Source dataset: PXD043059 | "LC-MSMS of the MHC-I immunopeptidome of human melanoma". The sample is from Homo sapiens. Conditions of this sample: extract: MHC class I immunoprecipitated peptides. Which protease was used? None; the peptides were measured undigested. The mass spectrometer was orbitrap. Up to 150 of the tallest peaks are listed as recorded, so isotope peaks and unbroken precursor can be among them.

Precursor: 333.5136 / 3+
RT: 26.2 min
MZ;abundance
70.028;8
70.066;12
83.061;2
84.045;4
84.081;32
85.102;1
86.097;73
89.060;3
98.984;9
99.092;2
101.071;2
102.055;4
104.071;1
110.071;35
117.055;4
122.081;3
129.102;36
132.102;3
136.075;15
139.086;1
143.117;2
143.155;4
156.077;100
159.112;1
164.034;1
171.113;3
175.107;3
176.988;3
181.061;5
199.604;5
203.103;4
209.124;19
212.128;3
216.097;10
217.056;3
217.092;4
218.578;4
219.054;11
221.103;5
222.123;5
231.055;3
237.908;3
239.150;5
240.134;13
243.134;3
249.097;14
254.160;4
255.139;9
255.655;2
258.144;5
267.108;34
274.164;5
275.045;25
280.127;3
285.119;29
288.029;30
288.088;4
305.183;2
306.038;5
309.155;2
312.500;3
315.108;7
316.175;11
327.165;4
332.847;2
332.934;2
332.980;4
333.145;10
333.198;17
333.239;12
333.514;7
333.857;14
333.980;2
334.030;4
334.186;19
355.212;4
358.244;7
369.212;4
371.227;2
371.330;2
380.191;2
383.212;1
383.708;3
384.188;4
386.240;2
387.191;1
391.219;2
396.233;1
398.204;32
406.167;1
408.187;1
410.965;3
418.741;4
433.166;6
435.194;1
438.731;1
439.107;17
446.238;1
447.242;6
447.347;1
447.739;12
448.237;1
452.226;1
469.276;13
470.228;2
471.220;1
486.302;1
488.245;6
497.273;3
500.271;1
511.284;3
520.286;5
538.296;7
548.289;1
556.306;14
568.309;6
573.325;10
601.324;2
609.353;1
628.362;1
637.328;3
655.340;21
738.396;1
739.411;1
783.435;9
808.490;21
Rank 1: SQKSGLIEH, 99%
PTMs: none
Calculated monoisotopic mass: 997.5193 Da
Precursor mass error: -0.3 ppm
Explained intensity: 47%
Bonds covered: 7 of 8
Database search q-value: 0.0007
Species: Homo sapiens
Neutral mass: 997.519 Da
Explained peaks:
| m/z | ion |
|---|---|
| 156.077 | y(1) |
| 285.119 | y(2) |
| 398.204 | y(3) |
| 199.604 | y(3) 2+ |
| 511.284 | y(4) |
| 568.309 | y(5) |
| 655.340 | y(6) |
| 783.435 | y(7) |
| 216.097 | b(2) |
| 488.245 | b(5) |
| 601.324 | b(6) |
| 267.108 | y(2)-H2O |
| 380.191 | y(3)-H2O |
| 637.328 | y(6)-H2O |
| 383.212 | y(7)-H2O 2+ |
| 383.708 | y(7)-NH3 2+ |
| 447.242 | y(8)-H2O 2+ |
| 447.739 | y(8)-NH3 2+ |
| 327.165 | b(3)-NH3 |
| 471.220 | b(5)-NH3 |
| 333.514 | precursor 3+ |
| 143.117 | GL-CO internal |
| 171.113 | GL internal |
| 240.134 | SGL-H2O internal |
| 243.134 | IE internal |
| 258.144 | SGL internal |
| 371.227 | SGLI internal |
| 386.240 | KSGL internal |
| 84.045 | E-H2O immonium |
| 84.081 | K-NH3 immonium |
| 86.097 | L/I immonium |
| 101.071 | Q immonium |
| 102.055 | E immonium |
| 110.071 | H immonium |
| 448.237 | y(8)-NH3 2+ M+1 |